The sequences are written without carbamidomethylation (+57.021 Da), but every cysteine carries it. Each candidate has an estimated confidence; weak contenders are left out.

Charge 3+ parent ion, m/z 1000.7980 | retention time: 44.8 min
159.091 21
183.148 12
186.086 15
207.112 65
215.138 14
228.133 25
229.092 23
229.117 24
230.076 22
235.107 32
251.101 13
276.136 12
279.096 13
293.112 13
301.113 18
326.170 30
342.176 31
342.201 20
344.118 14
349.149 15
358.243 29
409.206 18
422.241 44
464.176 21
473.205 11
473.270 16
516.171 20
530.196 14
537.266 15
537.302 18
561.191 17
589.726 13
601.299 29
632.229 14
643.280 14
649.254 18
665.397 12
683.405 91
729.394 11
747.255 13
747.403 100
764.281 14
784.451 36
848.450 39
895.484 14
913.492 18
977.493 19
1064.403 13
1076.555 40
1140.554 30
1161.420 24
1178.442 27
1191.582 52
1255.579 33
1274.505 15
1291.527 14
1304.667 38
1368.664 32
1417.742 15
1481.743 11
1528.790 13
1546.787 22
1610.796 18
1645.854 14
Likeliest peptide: YANDNADWNNLVEILDYETPLDM[+15.9949]KK
Match confidence: 99%
Cleavages seen: 18 of 24
Stretches of unproven order: Y1-A2, N5-A6, W8-N9, P20-L21, M23-K25
Fragment ions:
y6 747.40
y6-CH4SO 683.41
a2 207.11
y10-CH4SO 1191.58
y3 422.24
y9-CH4SO 1076.56
y7 848.45
y11-CH4SO 1304.67
y7-CH4SO 784.45
y10 1255.58
y11 1368.66
b2 235.11
int NNL 342.18
y9 1140.55
int PLD 326.17
y3-CH4SO 358.24
int PLDM[+15.9949]K 601.30
b10 1178.44
int NL 228.13
b10-NH3 1161.42
int VE 229.12
int NN 229.09
int ND 230.08
y13-CH4SO 1546.79
W immonium 159.09
b4 464.18
int LVE 342.20
y8 977.49
b6 649.25
y13 1610.80
y8-CH4SO 913.49
int AND 301.11
b5-NH3 561.19
y4-CH4SO 473.27
b11-NH3 1274.51
int AN 186.09
y4 537.27
y12-CH4SO 1417.74
b3 349.15
b7 764.28
int NDN 344.12
int DWNN 530.20
b6-NH3 632.23
b11 1291.53
y14-CH4SO 1645.85
b7-NH3 747.26
int DY-CO 251.10
b9 1064.40
int YE 293.11
int DY 279.10
int M[+15.9949]K 276.14
int PLDM[+15.9949] 473.21
y12 1481.74
y6-H2O 729.39

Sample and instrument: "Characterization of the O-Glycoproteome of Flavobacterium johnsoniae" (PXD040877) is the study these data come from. Sample source (organism): Flavobacterium johnsoniae UW101. Conditions of this sample: strain: UW101; material: soluble fraction; extract: SDS-PAGE gel bands, trypsin digest. The digestion used trypsin. Measured on Orbitrap Fusion Lumos.